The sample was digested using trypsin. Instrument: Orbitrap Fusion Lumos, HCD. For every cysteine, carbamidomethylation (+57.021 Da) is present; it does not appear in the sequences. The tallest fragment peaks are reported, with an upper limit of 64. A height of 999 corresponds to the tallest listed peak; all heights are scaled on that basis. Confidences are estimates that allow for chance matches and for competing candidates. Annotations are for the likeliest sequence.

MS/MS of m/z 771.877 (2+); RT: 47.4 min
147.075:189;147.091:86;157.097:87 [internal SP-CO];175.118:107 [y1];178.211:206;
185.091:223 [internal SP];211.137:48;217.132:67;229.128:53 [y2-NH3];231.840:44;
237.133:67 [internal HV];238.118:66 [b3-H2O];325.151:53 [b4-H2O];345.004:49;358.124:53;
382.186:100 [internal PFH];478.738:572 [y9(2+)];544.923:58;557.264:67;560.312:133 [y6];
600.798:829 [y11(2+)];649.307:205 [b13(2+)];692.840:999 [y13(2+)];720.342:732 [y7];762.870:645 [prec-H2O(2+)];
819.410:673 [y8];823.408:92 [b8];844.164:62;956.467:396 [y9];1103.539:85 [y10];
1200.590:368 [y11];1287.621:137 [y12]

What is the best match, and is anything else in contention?
ASPSPFHVCATAAAR (almost certain)

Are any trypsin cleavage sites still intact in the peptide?
No, none.

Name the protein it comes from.
Probable M18 family aminopeptidase 2 (apeB, I7FLC6), residues 14 to 28.

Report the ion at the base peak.
Ion y13(2+) is the peak at m/z 692.840: the last 13 residues (PSPFHVCATAAAR), charge 2+.

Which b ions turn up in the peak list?
b8 and b13.